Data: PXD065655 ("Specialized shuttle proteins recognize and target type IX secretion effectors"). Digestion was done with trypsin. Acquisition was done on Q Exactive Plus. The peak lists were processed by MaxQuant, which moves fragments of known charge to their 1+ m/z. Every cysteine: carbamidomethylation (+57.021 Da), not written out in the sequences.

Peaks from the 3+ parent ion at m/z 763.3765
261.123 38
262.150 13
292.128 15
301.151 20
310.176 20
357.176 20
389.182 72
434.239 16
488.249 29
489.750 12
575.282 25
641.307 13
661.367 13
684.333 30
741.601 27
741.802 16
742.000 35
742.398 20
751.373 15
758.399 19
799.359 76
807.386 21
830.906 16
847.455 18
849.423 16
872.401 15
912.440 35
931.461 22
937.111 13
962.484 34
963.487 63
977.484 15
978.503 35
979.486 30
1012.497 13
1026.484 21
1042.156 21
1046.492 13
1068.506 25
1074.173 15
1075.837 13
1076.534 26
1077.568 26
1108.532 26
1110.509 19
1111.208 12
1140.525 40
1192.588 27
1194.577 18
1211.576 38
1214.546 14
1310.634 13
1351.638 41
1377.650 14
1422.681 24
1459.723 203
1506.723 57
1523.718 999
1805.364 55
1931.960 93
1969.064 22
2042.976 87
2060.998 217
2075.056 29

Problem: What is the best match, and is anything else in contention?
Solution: NLEASLHVNVANNLDSYTWK (99%)

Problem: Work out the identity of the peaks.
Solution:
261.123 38 ?
262.150 13 ?
292.128 15 ?
301.151 20 ?
310.176 20 ?
357.176 20 b3
389.182 72 ?
434.239 16 y3
488.249 29 ?
489.750 12 b9(2+)
575.282 25 ?
641.307 13 ?
661.367 13 ?
684.333 30 y5
741.601 27 ?
741.802 16 ?
742.000 35 ?
742.398 20 ?
751.373 15 ?
758.399 19 ?
799.359 76 y6
807.386 21 ?
830.906 16 y14(2+)
847.455 18 ?
849.423 16 ?
872.401 15 ?
912.440 35 y7
931.461 22 ?
937.111 13 ?
962.484 34 ?
963.487 63 ?
977.484 15 ?
978.503 35 b9
979.486 30 ?
1012.497 13 ?
1026.484 21 y8
1042.156 21 ?
1046.492 13 ?
1068.506 25 ?
1074.173 15 ?
1075.837 13 ?
1076.534 26 ?
1077.568 26 b10
1108.532 26 ?
1110.509 19 ?
1111.208 12 ?
1140.525 40 y9
1192.588 27 ?
1194.577 18 ?
1211.576 38 y10
1214.546 14 ?
1310.634 13 y11
1351.638 41 ?
1377.650 14 ?
1422.681 24 ?
1459.723 203 ?
1506.723 57 y13-17
1523.718 999 ?
1805.364 55 ?
1931.960 93 y17
1969.064 22 ?
2042.976 87 y18-18
2060.998 217 y18
2075.056 29 ?

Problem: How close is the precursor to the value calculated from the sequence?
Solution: m/z calculated: 763.3817. Resulting error: -6.8 ppm.